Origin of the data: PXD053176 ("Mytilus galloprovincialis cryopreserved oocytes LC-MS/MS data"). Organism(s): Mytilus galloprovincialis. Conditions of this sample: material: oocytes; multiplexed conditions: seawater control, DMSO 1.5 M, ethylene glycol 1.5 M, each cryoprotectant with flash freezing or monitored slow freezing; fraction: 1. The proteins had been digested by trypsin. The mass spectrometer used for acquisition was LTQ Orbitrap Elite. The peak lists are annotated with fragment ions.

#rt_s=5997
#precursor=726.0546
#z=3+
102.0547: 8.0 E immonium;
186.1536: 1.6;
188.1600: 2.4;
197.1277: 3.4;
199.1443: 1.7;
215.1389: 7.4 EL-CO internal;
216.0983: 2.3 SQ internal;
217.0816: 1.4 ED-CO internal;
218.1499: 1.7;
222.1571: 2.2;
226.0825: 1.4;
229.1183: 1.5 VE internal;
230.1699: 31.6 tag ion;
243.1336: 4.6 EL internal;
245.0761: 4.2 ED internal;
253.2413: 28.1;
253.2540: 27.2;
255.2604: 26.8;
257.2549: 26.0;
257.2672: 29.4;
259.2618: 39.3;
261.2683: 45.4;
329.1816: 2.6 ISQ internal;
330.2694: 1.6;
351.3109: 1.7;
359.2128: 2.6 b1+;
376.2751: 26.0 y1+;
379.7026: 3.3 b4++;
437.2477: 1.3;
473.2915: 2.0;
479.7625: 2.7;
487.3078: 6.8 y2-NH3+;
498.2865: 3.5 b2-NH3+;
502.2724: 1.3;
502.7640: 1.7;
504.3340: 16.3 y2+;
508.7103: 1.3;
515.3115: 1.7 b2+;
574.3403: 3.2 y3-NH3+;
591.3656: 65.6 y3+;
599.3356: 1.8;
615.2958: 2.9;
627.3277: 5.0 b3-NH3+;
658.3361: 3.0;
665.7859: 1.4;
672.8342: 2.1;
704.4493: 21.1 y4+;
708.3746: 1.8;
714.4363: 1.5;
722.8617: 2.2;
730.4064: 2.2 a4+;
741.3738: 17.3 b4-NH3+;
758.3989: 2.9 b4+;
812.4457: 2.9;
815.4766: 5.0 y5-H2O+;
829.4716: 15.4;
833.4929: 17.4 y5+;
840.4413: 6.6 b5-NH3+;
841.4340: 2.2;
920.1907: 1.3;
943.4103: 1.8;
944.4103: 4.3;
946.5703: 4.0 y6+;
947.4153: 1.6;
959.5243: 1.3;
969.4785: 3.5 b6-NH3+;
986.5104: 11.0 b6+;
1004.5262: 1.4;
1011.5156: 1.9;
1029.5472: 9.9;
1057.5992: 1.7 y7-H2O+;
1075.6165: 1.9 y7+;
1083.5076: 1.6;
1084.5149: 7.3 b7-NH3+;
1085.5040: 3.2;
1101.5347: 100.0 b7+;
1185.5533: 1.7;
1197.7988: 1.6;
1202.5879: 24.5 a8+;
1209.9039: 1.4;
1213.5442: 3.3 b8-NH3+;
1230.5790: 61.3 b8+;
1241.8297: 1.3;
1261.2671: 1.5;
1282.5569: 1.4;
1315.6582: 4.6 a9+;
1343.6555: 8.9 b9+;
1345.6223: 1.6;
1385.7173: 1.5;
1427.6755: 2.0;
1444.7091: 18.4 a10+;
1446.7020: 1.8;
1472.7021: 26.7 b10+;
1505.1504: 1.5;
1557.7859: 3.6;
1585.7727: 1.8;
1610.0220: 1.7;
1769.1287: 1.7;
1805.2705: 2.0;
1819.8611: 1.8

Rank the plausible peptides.
[TMT6plex]-ERENVEDELEISQK[TMT6plex] [0.99]

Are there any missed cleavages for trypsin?
Missed cleavage count: 1; located after R2.

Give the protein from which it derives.
Uncharacterized protein (MGAL_10B038345, A0A8B6E769), residues 51 to 64.

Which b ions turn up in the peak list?
b1, b2, b4, b6, b7, b8, b9 and b10.

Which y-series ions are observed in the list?
y1, y2, y3, y4, y5, y6 and y7.